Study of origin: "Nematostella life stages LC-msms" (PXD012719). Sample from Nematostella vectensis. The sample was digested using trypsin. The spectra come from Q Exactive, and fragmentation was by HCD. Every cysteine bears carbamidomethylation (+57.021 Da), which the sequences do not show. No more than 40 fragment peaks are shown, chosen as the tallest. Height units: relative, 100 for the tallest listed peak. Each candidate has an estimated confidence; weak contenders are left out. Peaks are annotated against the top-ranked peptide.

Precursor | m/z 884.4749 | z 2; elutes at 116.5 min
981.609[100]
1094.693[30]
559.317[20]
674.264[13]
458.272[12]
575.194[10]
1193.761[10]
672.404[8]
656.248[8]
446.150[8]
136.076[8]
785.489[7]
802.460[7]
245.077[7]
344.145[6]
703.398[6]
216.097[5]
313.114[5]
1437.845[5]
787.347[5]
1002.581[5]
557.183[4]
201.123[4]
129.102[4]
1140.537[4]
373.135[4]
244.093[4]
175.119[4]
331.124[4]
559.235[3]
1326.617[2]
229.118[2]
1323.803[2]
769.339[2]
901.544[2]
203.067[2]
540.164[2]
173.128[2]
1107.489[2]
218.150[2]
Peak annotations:
y1: 175.119
y4: 458.272
y5: 559.317
y6: 672.404
y7: 785.489
y9: 981.609
y10: 1094.693
y11: 1193.761
b2: 203.067
b3: 331.124
b4: 446.150
b5: 575.194
b6: 674.264
b7: 787.347
b3-H2O: 313.114
b5-H2O: 557.183
b6-H2O: 656.248
b7-H2O: 769.339
int EV-CO: 201.123
int SQ: 216.097
int EV: 229.118
int QD: 244.093
int DE: 245.077
int DEV: 344.145
int QDE: 373.135
Peptide matches:
  DSQDEVLPVLITPVSR (very high, 99%)
Elemental formula: C77H130N20O27
Monoisotopic mass: 1766.9414 Da
Bond coverage: 11 of 15
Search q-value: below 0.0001
Protein match: G-protein coupled receptors family 1 profile domain-containing protein (NEMVEDRAFT_v1g244471, A7SDA7)
Residues the ladder does not order: D1-S2, P8-V9, P13-S15